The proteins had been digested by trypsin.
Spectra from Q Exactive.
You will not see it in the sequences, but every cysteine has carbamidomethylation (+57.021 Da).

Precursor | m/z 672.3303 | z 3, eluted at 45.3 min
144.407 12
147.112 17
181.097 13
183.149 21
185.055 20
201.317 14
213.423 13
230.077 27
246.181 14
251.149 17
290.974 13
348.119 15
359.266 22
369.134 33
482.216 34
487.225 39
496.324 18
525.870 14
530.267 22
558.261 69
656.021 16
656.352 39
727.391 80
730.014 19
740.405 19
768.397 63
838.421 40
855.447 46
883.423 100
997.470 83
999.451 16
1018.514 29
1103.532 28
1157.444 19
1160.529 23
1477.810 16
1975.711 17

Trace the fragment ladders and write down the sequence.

Precursor: m/z 672.3303; charge: 3+; neutral mass: 2013.969 Da.

The y series goes from the C-terminus, and its starting value is water plus a proton (19.018):
y1 147.112: +128.094 = K
y2 246.181: +99.069 = V
y3 359.266: +113.085 = L/I
y4 496.324: +137.058 = H
y5 656.352: +160.028 = C(+57.02)
y6 727.391: +71.039 = A
y7 855.447: +128.056 = Q
y8 1018.514: +163.067 = Y
What is left from the last y ion to MH+: 996.46 = a gap of unknown composition

b fragments, read from the N-terminus, starting with one proton (1.007):
b2 230.077: +229.070 = tentatively D + N, order unknown
b4 487.225: +257.148 = tentatively E + K, or R + T, order unknown
b5 558.261: +71.036 = A
b7 768.397: +210.136 = tentatively L/I + P, order unknown
b8 883.423: +115.026 = D
b9 997.470: +114.047 = N
b10 1160.529: +163.059 = Y

Putting the steps together: [229.070 Da][257.148 Da]A[210.136 Da]DNYQACHLVK. This is not a full sequence. I and L are not distinguished.

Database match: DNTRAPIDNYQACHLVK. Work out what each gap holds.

DN accounts for the 229.070 gap (calc. 229.070).
TR accounts for the 257.148 gap (calc. 257.149).
PI accounts for the 210.136 gap (calc. 210.137).
Calculated mass 2013.969 Da; observed 2013.969 Da.

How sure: 0.99
Fragment ions: y1 = 147.112; b2 = 230.077; y2 = 246.181; HL internal = 251.149; y3 = 359.266; ACH internal = 369.134; ACHL internal = 482.216; b4 = 487.225; y4 = 496.324; a5 = 530.267; b5 = 558.261; y5 = 656.352; y6 = 727.391; a7 = 740.405; b7 = 768.397; y7-NH3 = 838.421; y7 = 855.447; b8 = 883.423; b9 = 997.470; y8 = 1018.514; b10 = 1160.529